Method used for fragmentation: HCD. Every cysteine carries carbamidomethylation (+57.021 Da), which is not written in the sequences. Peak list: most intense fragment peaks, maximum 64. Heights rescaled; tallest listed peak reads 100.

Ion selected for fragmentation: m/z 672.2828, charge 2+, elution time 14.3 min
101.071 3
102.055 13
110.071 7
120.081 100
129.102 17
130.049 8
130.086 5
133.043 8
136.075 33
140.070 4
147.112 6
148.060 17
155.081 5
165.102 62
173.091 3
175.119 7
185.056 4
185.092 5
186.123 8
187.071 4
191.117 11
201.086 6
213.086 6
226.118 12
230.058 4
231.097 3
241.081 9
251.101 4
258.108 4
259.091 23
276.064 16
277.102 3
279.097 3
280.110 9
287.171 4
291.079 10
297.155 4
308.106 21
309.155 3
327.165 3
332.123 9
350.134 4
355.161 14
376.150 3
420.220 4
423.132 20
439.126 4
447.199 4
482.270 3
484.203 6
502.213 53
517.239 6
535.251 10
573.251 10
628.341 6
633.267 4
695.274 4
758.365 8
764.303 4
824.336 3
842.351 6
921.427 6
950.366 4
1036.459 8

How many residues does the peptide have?
12 residues long.

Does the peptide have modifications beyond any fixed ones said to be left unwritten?
Nope.

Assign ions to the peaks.
ion	m/z
Imm-F	120.081
y5	502.213
Imm-Y	136.075
y2-H2O	259.091
b2	308.106
b3	423.132
y1	148.060
internal-CD	276.064
internal-PGAE	355.161
Imm-E	102.055
internal-APG	226.118
y6	573.251
a2	280.110
y1-H2O	130.049
internal-GK	186.123
y8	758.365
Imm-C(cam)	133.043
y10	1036.459
internal-AE	201.086
b7	842.351
y9	921.427
y5-H2O	484.203
internal-PG	155.081
internal-YGKA	420.220
internal-DY-CO	251.101
internal-APGA	297.155
internal-GAE	258.108
internal-CDY	439.126
internal-AE-CO	173.091
y2	277.102
b7-H2O	824.336
internal-DY	279.097

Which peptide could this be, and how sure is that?
FCDYGKAPGAEE
Confidence: very strong
Also possible: n/a

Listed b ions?
b2, b3 and b7.

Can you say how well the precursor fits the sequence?
Calc. m/z 672.2823, error +0.8 ppm.

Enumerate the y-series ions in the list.
y1, y2, y5, y6, y8, y9 and y10.

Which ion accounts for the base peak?
m/z 120.081 represents Imm-F, namely the immonium ion of phenylalanine.